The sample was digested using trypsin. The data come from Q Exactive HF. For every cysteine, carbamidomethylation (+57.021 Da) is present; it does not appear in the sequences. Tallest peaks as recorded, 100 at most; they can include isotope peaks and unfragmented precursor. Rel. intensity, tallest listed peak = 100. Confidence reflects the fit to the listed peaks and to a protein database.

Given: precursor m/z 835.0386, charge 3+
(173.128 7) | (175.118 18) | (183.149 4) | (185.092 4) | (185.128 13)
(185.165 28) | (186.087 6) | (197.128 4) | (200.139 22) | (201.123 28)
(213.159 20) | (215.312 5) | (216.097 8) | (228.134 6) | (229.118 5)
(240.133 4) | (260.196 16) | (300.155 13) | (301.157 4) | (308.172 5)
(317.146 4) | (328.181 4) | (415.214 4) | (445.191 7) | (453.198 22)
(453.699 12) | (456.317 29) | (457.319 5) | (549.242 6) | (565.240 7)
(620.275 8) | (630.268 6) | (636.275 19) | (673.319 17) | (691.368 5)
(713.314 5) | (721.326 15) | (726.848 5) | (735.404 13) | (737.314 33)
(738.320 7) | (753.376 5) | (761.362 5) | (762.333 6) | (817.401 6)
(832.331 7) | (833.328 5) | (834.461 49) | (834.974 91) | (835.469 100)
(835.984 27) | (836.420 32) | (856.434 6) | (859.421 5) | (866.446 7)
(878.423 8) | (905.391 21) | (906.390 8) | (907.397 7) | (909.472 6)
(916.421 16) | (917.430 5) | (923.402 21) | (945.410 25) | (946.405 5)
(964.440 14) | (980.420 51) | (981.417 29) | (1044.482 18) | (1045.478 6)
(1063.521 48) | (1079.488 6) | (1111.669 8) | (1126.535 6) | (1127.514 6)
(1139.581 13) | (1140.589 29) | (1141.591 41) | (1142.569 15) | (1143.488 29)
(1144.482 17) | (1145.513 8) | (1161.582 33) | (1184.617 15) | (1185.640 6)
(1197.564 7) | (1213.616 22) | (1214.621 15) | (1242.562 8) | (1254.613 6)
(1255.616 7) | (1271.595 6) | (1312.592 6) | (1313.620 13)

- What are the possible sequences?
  {"LVDSPCCIVTSQYGWTANM(ox)ER": "99%"}

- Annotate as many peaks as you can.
  175.12 y1, 185.17 a2, 213.16 b2, 317.15 int. TSQ, 328.18 b3, 415.21 b4, 453.20 y7-H2O²⁺, 453.70 y7-H2O²⁺+i, 565.24 y4, 630.27 int. PCCIV, 636.28 y5, 737.31 y6, 738.32 y6+i, 832.33 b7, 833.33 b7+i, 905.39 y7-H2O, 906.39 y7-H2O+i, 907.40 y7-H2O+2i, 916.42 y15²⁺, 923.40 y7, 945.41 b8, 946.41 b8+i, 980.42 y8, 981.42 y8+i, 1044.48 b9, 1045.48 b9+i, 1079.49 y9-CH4SO, 1127.51 b10-H2O, 1143.49 y9, 1144.48 y9+i, 1145.51 b10

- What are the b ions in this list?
  b2, b3, b4, b7, b8, b9 and b10.

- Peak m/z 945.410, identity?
  The signal at m/z 945.410 corresponds to b8, namely the first 8 residues (LVDSPCCI), charge 1+.

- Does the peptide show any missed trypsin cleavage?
  Zero.